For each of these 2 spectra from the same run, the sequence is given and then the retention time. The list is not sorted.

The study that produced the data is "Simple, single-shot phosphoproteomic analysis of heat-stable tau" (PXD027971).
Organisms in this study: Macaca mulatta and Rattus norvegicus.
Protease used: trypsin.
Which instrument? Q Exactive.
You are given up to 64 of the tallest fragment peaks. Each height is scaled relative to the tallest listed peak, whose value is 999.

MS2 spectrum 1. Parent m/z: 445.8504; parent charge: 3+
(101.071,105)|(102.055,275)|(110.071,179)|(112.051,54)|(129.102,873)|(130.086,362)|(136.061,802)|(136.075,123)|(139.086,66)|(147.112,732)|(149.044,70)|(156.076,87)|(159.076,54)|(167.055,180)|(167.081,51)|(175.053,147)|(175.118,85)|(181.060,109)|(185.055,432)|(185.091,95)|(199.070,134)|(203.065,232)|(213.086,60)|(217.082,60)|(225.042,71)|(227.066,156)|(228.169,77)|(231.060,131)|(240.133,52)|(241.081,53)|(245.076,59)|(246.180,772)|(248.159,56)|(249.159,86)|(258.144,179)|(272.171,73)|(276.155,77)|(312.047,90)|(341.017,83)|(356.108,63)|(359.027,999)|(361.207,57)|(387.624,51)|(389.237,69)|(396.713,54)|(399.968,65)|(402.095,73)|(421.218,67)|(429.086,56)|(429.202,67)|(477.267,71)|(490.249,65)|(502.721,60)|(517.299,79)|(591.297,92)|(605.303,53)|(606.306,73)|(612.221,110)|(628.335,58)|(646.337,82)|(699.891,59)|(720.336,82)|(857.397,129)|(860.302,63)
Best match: DDTM(+15.99)HETEDVK - firm, 99%
Annotated peaks: immonium E = 102.06; immonium H = 110.07; y1-H2O = 129.10; y1-NH3 = 130.09; y1 = 147.11; a2 = 203.07; y2-H2O = 228.17; b2 = 231.06; y2 = 246.18; y3 = 361.21; y7^2+ = 429.20; y4 = 490.25; y8^2+ = 502.72; y5 = 591.30; y6 = 720.34; y7 = 857.40
RT (min): 29.4

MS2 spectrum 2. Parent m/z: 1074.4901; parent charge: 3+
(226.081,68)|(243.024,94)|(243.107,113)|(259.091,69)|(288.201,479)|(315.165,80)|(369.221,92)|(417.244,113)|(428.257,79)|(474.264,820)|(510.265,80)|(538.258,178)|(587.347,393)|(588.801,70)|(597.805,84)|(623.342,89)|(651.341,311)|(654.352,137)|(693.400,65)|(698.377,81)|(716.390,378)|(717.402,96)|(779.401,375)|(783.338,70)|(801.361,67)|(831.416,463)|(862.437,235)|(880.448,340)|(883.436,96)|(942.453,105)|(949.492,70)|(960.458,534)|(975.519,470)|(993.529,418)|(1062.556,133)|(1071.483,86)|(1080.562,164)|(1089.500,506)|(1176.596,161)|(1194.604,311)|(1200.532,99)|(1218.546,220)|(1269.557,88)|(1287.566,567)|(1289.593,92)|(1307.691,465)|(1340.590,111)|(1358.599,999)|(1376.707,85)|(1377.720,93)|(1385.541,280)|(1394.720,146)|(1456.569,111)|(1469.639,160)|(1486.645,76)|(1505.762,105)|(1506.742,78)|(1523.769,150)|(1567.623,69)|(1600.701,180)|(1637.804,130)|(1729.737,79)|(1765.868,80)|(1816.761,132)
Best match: IAESHLQTISNLSENQAS(+79.97)EEEDELGELR - firm, 99%
Annotated peaks: internal-NQ = 243.11; internal-EE = 259.09; y2 = 288.20; internal-ISN = 315.17; y3 = 417.24; y4 = 474.26; a5 = 510.27; b5 = 538.26; y5 = 587.35; b11-H2O^2+ = 588.80; b11^2+ = 597.81; b6 = 651.34; b12^2+ = 654.35; y6-H2O = 698.38; y6 = 716.39; b7 = 779.40; y7 = 831.42; b8-H2O = 862.44; b8 = 880.45; b16^2+ = 883.44; y8-H2O = 942.45; y8 = 960.46; b9-H2O = 975.52; b9 = 993.53; b10-H2O = 1062.56; y9-H2O = 1071.48; b10 = 1080.56; y9 = 1089.50; b11-H2O = 1176.60; b11 = 1194.60; y10-H2O = 1200.53; y10 = 1218.55; y11-H3PO4 = 1287.57; b12 = 1307.69; y12-H3PO4 = 1358.60; b13-H2O = 1376.71; b13-H2O iso1 = 1377.72; y11 = 1385.54; b13 = 1394.72; y12 = 1456.57; y13-H3PO4 = 1486.65; b14-H2O = 1505.76; b14-NH3 = 1506.74; b14 = 1523.77; y14-H3PO4 = 1600.70; b15 = 1637.80; y15-H3PO4 = 1729.74; b16 = 1765.87; y16-H3PO4 = 1816.76
RT (min): 129.4